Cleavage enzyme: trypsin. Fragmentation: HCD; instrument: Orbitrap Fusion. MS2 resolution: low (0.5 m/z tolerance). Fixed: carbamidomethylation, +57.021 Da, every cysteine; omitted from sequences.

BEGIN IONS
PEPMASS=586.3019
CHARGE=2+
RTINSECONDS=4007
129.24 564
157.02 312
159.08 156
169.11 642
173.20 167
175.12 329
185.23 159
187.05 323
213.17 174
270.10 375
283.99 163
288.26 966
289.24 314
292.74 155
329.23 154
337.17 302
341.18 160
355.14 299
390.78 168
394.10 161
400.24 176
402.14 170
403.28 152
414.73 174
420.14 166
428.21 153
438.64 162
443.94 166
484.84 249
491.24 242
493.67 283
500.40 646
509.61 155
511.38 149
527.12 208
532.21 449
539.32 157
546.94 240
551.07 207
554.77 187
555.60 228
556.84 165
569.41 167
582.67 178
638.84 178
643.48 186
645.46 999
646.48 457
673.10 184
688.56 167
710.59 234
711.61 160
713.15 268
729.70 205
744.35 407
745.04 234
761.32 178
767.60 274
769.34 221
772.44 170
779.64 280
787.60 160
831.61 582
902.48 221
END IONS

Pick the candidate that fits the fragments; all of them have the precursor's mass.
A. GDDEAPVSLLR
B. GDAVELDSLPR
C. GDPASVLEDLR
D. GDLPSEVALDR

C (GDPASVLEDLR). Matched fragment ions of the b and y series: 4 for A, 5 for B, 15 for C and 6 for D.

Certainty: very strong, 99%
Annotation: y1-18 157.02, b2 173.20, y1 175.12, b3 270.10, y2 288.26, b4 341.18, b5 428.21, y9^2 500.40, b6 527.12, y4 532.21, y5 645.46, y5 iso1 646.48, y6 744.35, b8 769.34, y7 831.61, y8 902.48